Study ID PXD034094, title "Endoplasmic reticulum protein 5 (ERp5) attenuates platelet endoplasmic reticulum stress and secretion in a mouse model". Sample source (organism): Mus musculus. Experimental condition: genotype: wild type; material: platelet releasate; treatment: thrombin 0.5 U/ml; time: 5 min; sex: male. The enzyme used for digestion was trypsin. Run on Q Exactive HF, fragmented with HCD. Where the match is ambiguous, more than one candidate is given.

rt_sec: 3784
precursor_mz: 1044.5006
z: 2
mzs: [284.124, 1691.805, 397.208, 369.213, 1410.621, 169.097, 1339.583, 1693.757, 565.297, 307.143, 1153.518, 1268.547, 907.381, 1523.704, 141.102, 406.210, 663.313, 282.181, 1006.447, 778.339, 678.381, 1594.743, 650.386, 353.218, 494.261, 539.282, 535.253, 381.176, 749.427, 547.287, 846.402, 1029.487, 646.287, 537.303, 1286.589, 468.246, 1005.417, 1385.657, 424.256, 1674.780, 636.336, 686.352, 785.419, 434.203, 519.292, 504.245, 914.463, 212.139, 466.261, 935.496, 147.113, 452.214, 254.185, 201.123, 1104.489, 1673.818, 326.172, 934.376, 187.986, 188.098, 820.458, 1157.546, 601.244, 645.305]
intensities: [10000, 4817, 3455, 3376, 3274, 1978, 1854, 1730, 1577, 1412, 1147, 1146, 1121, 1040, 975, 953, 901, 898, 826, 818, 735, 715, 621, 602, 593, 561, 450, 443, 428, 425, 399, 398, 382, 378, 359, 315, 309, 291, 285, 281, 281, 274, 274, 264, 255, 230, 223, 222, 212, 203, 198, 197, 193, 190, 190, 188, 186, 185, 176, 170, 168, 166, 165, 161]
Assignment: PADLPAIAADFVEDQEVC(cam)K
Reliability: 99%
Mods: carbamidomethylation on C18
Chemical formula: C91H142N22O32S
Monoisotopic mass: 2086.9881 Da
Precursor error: -0.7 ppm
Intensity explained: 85%
Bond coverage: 17 of 18
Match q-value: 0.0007
Protein's organism: Mus musculus
Precursor neutral mass: 2086.987 Da
Cleavage: one end was not made by the enzyme
Order not shown by the fragments: P1-A2
Assignments: 147.113 = y1, 307.143 = y2, 406.210 = y3, 535.253 = y4, 663.313 = y5, 778.339 = y6, 907.381 = y7, 1006.447 = y8, 1153.518 = y9, 1268.547 = y10, 1339.583 = y11, 1410.621 = y12, 1523.704 = y13, 1594.743 = y14, 1691.805 = y15, 846.402 = y15^2+, 169.097 = b2, 284.124 = b3, 397.208 = b4, 494.261 = b5, 565.297 = b6, 678.381 = b7, 820.458 = b9, 645.305 = y5-H2O, 646.287 = y5-NH3, 1674.780 = y15-NH3, 547.287 = b6-H2O, 141.102 = a2, 369.213 = a4, 537.303 = a6, 650.386 = a7, 282.181 = internal LPA, 326.172 = internal DLP, 353.218 = internal PAIA, 424.256 = internal PAIAA, 539.282 = internal PAIAAD